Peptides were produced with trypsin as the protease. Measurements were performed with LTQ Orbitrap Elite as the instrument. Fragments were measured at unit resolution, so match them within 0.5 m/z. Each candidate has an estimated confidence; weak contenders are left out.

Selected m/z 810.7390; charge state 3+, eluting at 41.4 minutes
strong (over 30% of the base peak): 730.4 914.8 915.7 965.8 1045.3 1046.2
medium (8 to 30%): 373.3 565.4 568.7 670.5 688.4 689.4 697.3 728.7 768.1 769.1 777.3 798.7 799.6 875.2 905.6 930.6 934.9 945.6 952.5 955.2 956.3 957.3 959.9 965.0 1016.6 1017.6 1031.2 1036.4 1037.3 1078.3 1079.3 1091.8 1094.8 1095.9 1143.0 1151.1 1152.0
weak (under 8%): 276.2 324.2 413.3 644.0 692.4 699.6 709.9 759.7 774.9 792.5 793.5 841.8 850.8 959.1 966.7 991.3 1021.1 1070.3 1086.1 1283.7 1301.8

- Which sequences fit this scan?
  ELVC[+57.0215]TPFKPNDLAEKPWEEK
Estimated probability: 99%

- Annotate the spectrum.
  276.2	y2
324.2	b3-H2O
565.4	y9++
644.0	y16+++
688.4	y5
689.4	y5 isotope
697.3	y17+++
728.7	y12++
730.4	y18+++
768.1	y19+++
792.5	y13++
905.6	y15-H2O++
914.8	y15++
945.6	y7
965.0	y16++
1016.6	y8
1017.6	y8 isotope
1045.3	y17++
1078.3	b18++
1094.8	y18++
1151.1	y19++
1283.7	b11-H2O
1301.8	b11